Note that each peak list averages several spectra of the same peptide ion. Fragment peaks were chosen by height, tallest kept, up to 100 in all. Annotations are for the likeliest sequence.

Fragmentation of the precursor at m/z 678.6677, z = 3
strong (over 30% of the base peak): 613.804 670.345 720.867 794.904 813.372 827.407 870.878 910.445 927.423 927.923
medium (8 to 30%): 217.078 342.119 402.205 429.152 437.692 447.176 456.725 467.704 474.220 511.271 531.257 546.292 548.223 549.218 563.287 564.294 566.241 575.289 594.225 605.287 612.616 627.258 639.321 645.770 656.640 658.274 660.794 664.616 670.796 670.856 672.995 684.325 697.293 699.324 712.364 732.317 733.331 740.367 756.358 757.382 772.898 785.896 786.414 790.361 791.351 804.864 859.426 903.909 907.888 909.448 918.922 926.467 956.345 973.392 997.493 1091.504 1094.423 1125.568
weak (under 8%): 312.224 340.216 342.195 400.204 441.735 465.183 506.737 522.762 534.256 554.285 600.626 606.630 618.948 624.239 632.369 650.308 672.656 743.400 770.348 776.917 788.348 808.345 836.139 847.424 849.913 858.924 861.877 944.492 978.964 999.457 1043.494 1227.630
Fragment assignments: 511.271 (y(4)+); 639.321 (y(5)+); 740.367 (y(6)+); 827.407 (y(7)+); 926.467 (y(8)+); 997.493 (y(9)+); 1125.568 (y(10)+); 563.287 (y(10)++); 613.804 (y(11)++); 670.345 (y(12)++); 720.867 (y(13)++); 858.924 (y(15)++); 606.630 (y(16)+++); 217.078 (b(2)+); 447.176 (b(4)+); 594.225 (b(5)+); 808.345 (b(7)+); 909.448 (b(8)+); 554.285 (y(10)-H2O++); 605.287 (y(11)-NH3++); 712.364 (y(13)-NH3++); 785.896 (y(14)-NH3++); 849.913 (y(15)-H2O++); 429.152 (b(4)-H2O+); 790.361 (b(7)-H2O+); 1091.504 (b(10)-NH3+); 566.241 (a(5)+); 672.656 (precursor-H2O+++); 672.995 (precursor-NH3+++); 670.856 (y(12)++ 13C); 791.351 (b(7)-H2O+ 13C); 859.426 (y(15)++ 13C)
Top hit: SETEFTITQAVSTQQAHR
Posterior probability: 99%
Modified residues: none | Chemical formula: C85H136N26O32 | Theoretical neutral mass: 2032.9814 Da | Explained intensity: 36% | Bonds covered: 13 of 17 | Stretches of unproven order: S1-E2, Q15-R18

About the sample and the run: The specimen is from Zea mays. Frag. method: CID.